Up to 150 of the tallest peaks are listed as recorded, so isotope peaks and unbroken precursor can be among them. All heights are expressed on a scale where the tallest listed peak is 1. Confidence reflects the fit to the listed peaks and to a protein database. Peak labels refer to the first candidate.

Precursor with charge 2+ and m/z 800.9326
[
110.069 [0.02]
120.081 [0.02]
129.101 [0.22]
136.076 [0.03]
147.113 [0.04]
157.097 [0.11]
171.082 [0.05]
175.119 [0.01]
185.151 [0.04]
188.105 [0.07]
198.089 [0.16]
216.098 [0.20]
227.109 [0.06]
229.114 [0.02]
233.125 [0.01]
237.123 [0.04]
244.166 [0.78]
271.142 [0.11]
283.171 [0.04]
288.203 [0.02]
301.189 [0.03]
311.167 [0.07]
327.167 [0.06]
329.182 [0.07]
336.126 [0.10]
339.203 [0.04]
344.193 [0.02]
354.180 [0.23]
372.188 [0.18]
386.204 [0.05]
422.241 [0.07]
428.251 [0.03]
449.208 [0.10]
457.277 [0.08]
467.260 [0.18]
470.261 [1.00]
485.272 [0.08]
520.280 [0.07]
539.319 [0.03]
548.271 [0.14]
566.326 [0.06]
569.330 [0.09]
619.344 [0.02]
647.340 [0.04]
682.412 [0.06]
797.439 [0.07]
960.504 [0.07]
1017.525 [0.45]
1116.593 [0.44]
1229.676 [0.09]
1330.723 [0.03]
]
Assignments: 147.113 y1 | 244.166 y2 | 470.261 y4 | 569.330 y5 | 682.412 y6 | 797.439 y7 | 960.504 y8 | 1017.525 y9 | 1116.593 y10 | 1229.676 y11 | 1330.723 y12 | 157.097 b2 | 271.142 b3 | 372.188 b4 | 485.272 b5 | 354.180 b4-H2O | 467.260 b5-H2O | 566.326 b6-H2O | 129.101 a2 | 344.193 a4 | 457.277 a5 | 188.105 int(NT-CO) | 198.089 int(NT-H2O) | 216.098 int(NT) | 329.182 int(NTL) | 428.251 int(VNTL) | 136.076 imm Y
Suggested sequence: GVNTLVGYDLVPEPK, 99%
PTMs: none; Elemental formula: C73H117N17O23; Theoretical neutral mass: 1599.8508 Da; Explained intensity: 81%; Bond coverage: 12 of 14; Protein: Cytochrome c oxidase subunit 5A, mitochondrial (COX5A, A0A8V0ZU95); Position in protein: 58-72; Organism: Gallus gallus

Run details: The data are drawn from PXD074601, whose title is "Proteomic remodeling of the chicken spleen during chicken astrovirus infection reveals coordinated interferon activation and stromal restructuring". The biological source of the sample is Gallus gallus. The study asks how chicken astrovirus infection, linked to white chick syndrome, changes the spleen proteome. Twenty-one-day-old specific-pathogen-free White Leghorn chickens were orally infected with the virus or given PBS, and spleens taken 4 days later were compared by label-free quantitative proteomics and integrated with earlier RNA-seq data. Sample details: strain: specific-pathogen-free White Leghorn; material: spleen; time: 4 days post-infection. Digestion was done with trypsin. Source instrument: Q Exactive.